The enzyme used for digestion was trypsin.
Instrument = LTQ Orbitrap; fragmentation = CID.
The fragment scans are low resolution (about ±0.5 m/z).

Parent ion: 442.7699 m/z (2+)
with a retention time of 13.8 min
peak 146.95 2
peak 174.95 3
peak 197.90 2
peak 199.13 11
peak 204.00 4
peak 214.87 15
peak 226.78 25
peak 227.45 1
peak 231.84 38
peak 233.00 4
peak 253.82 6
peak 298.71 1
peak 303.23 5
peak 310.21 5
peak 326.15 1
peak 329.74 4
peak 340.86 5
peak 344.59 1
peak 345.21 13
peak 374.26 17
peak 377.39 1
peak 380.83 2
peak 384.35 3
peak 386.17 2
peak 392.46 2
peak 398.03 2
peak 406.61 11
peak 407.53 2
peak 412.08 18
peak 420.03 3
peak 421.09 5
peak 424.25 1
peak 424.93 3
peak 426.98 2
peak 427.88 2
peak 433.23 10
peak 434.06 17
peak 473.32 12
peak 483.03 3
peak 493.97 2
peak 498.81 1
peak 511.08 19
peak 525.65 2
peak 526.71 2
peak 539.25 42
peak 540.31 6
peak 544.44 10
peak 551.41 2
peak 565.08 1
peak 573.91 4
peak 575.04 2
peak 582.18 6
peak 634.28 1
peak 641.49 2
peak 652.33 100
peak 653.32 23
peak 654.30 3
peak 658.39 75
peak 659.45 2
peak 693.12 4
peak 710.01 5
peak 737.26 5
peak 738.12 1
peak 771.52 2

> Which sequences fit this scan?
- IINAVAQR (prob. 0.99)

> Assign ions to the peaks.
y1 174.95
y2 303.23
y3 374.26
y4 473.32
y5 544.44
y6 658.39
y6²⁺ 329.74
y7²⁺ 386.17
b4 412.08
b5 511.08
b6 582.18
a2 199.13
y6 isotope 659.45

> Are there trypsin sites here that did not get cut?
The peptide contains none.

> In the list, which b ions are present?
b4, b5 and b6.

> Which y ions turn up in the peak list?
y1, y2, y3, y4, y5, y6 and y7.